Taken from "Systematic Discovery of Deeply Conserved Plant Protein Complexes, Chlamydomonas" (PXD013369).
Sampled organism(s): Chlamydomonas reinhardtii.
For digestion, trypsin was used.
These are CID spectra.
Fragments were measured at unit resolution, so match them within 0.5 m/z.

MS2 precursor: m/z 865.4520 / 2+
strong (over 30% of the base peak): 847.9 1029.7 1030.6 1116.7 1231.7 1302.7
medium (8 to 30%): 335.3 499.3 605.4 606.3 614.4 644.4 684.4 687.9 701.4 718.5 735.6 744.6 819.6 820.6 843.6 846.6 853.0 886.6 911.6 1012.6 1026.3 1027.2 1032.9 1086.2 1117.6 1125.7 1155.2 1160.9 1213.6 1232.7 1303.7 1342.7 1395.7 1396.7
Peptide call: LENAADSPLTLNGVTSK
Assignment confidence: 0.99
Modifications: none
Calculated mass: 1728.8894 Da
Intensity explained: 71%
Backbone bonds with an ion: 9 of 16
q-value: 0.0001
Observed mass: 1728.889 Da
Assigned peaks: 335.3 [y(3)] | 605.4 [y(6)] | 718.5 [y(7)] | 819.6 [y(8)] | 1029.7 [y(10)] | 1116.7 [y(11)] | 1231.7 [y(12)] | 1302.7 [y(13)] | 744.6 [y(15)²⁺] | 499.3 [b(5)] | 614.4 [b(6)] | 701.4 [b(7)] | 911.6 [b(9)] | 1012.6 [b(10)] | 1125.7 [b(11)] | 1395.7 [b(14)] | 1213.6 [y(12)-H2O] | 735.6 [y(15)-H2O²⁺] | 684.4 [b(7)-NH3] | 606.3 [y(6) M+1] | 820.6 [y(8) M+1] | 1030.6 [y(10) M+1] | 1117.6 [y(11) M+1] | 1232.7 [y(12) M+1] | 1303.7 [y(13) M+1]